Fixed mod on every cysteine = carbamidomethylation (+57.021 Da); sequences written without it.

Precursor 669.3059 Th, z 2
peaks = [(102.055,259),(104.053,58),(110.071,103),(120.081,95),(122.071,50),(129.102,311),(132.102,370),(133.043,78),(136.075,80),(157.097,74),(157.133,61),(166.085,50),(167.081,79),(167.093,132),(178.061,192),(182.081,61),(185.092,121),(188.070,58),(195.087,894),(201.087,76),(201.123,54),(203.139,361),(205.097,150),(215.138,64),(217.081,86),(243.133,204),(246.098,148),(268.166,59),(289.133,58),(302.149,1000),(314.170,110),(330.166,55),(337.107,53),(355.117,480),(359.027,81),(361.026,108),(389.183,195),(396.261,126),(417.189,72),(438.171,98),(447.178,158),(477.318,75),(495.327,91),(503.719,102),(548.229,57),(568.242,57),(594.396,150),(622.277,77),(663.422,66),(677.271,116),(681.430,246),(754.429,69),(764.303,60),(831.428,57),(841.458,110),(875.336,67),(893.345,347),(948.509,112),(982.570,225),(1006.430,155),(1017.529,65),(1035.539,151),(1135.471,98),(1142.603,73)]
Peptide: CKQMESELEAL
Reliability: 99%
PTMs: only the fixed ones
Formula: C54H92N14O21S2
Explained intensity: 29%
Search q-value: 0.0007
Protein's organism: Homo sapiens
Precursor neutral mass: 1336.597 Da
Annotation:
ion	m/z
y1 +L	132.102
y2 +A	203.139
b2 +CK	289.133
b3 +Q	417.189
b4 +M	548.229
b5 +E	677.271
b6 +S	764.303
b7 +E	893.345
b7++	447.178
b8 +L	1006.430
b8++	503.719
b9 +E	1135.471
b9++	568.242
y3-H2O	314.170
b7-H2O	875.336
b7-H2O++	438.171
a1	133.043
internal SEL	330.166
E immonium	102.055
M immonium	104.053

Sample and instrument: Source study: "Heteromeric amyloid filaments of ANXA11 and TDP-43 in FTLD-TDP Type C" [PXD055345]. organism=Homo sapiens. The sample: material: prefrontal cortex, sarkosyl-insoluble filament extract; clinical group: FTLD-TDP type C; extract: sarkosyl-insoluble, chymotrypsin digest; fraction: 1. Protease for the digest: chymotrypsin. Spectra from Q Exactive Plus, fragmentation method HCD.